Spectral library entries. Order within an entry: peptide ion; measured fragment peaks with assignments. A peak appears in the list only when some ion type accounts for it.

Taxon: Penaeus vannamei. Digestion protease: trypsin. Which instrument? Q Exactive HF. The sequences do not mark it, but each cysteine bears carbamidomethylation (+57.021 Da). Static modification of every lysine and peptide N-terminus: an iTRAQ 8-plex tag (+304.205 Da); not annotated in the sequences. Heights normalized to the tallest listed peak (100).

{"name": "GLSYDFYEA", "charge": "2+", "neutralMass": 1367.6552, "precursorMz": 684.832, "peakList": [[102.055,14.6,"immonium E"],[136.076,100.0,"immonium Y"],[201.087,39.0,"y2-H2O"],[362.228,10.9,"b1"],[447.315,6.2,"a2"],[475.312,37.3,"b2"],[544.334,7.3,"b3-H2O"],[562.347,14.2,"b3"],[840.434,65.9,"b5"],[959.503,7.5,"a6"],[987.500,28.5,"b6"]]}
Conf.: fairly high

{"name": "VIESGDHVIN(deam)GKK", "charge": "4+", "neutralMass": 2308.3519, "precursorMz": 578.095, "peakList": [[110.071,100.0,"immonium H"],[451.315,47.4,"y1"],[470.822,51.6,"y3²⁺"],[521.775,66.8,"b7²⁺"],[528.336,60.6,"y4²⁺"],[571.313,35.1,"b8²⁺"],[584.876,67.7,"y5²⁺"],[634.415,17.7,"y6²⁺"],[905.488,22.9,"b6"]]}
Conf.: high